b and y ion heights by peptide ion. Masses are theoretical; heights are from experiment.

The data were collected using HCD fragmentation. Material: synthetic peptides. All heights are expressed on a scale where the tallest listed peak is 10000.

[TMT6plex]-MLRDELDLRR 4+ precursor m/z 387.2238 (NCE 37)
166.114	300 y2²⁺
175.119	3101 y1
222.656	10000 y3²⁺
315.702	300 b3²⁺
331.220	100 y2
336.711	200 y5²⁺
361.211	900 b1
373.215	1200 b4²⁺
401.233	300 y6²⁺
437.736	1801 b5²⁺
458.746	300 y7²⁺
474.295	500 b2
494.278	400 b6²⁺
551.792	1600 b7²⁺
874.465	300 b5

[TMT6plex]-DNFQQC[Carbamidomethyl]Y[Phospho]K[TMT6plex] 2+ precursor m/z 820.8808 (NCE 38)
345.197	10000 b1
376.276	7798 y1
459.240	6401 b2
606.308	5601 b3
619.305	2800 y2
734.367	6602 b4
779.336	3899 y3
862.426	3999 b5
1022.456	2100 b6
1182.522	1200 y6
1265.486	900 b7
1296.565	2000 y7

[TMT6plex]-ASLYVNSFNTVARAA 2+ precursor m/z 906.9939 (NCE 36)
161.092	300 y2
301.207	8501 b1
317.193	1000 y3
388.239	10000 b2
487.299	1200 y5
501.323	8101 b3
588.346	900 y6
664.387	8799 b4
702.389	900 y7
763.455	4500 b5
826.952	1899 b13²⁺
849.458	1400 y8
862.470	500 b14²⁺
877.498	2500 b6
936.490	1899 y9
964.530	2100 b7
1050.533	3401 y10
1111.599	800 b8
1149.601	2700 y11
1225.641	800 b9
1312.664	2800 y12
1326.689	500 b10
1425.749	1100 y13
1496.795	200 b12
1512.781	1899 y14

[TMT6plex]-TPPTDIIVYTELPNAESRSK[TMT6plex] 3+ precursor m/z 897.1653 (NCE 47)
331.218	5898 b1
353.724	600 y4²⁺
376.276	2400 y1
428.271	300 b2
463.308	2200 y2
510.785	200 y7²⁺
559.312	900 y8²⁺
615.854	500 y9²⁺
619.409	300 y3
626.371	400 b4
706.441	1700 y4
730.899	200 y11²⁺
741.398	10000 b5
835.484	300 y5
854.482	3301 b6
906.521	300 y6
967.566	900 b7
1020.564	300 y7
1066.635	200 b8
1117.616	2100 y8
1230.700	600 y9
1359.743	200 y10
1460.791	300 y11
1623.854	300 y12
1722.922	200 y13

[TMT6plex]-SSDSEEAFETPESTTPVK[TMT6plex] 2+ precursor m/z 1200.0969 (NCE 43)
317.202	2400 b1
376.276	8901 y1
404.234	1500 b2
475.344	1200 y2
519.261	10000 b3
572.397	9502 y3
606.293	2000 b4
673.445	1500 y4
735.336	4199 b5
774.492	400 y5
861.524	600 y6
864.378	6001 b6
935.416	4700 b7
1082.484	1899 b8
1087.620	700 y8
1188.667	100 y9
1211.526	1700 b9
1312.574	500 b10

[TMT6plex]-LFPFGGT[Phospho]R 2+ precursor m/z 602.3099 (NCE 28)
175.119	7598 y1
343.254	8101 b1
470.176	500 y4
490.323	10000 b2
587.375	500 b3
714.297	1300 y6
734.444	2300 b4
791.465	1100 b5
848.487	1600 b6
861.365	1000 y7